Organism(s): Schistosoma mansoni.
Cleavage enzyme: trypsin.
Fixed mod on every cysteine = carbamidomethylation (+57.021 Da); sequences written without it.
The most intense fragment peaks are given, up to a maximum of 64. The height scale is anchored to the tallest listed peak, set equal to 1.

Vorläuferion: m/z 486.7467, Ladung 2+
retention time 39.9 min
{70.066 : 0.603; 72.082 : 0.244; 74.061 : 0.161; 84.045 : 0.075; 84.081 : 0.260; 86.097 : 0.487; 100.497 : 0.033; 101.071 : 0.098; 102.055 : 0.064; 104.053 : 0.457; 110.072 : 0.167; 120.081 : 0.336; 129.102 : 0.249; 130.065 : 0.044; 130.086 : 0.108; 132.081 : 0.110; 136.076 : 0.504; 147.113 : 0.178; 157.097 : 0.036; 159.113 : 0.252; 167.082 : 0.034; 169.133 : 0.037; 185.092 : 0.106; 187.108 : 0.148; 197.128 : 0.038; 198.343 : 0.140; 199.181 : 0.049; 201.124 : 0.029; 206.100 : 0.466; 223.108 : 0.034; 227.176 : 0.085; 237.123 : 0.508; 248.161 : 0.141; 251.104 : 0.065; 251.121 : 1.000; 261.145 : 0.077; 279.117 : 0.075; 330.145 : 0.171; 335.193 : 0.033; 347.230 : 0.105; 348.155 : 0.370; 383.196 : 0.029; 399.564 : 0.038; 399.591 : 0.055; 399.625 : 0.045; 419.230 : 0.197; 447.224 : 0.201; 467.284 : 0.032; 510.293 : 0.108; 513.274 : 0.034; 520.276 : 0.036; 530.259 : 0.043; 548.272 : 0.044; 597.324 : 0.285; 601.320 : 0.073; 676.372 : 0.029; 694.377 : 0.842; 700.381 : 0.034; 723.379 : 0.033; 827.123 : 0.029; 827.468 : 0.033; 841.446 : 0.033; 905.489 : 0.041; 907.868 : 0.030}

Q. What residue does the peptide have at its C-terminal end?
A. The residue is lysine (K).

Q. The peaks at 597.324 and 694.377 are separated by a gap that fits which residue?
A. The gap comes to 97.053. The residue that fits is proline (P), residue mass 97.053.

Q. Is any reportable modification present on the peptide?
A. No modifications to list.

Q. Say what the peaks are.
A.
- a2, 251.121
- y6, 694.377
- immonium P, 70.066
- immonium Y, 136.076
- immonium M, 104.053
- int. PSY, 348.155
- immonium F, 120.081
- y5, 597.324
- immonium K-NH3, 84.081
- y1-H2O, 129.102
- immonium V, 72.082
- int. PSYV, 447.224
- y1, 147.113
- int. PSY-H2O, 330.145
- immonium T, 74.061
- y2, 248.161
- y4, 510.293
- y1-NH3, 130.086
- int. PS, 185.092
- y3, 347.230
- b2, 279.117
- int. SY, 251.104
- int. PSYVT, 548.272
- int. PS-CO, 157.097
- int. SY-CO, 223.108
- int. PS-H2O, 167.082
- y7, 841.446
- int. VT, 201.124
- y6-H2O, 676.372

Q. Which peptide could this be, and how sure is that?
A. MFPSYVTK (confidence 99%)

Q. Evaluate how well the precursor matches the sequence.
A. The theoretical m/z is 486.7466, which gives an error of +0.2 ppm.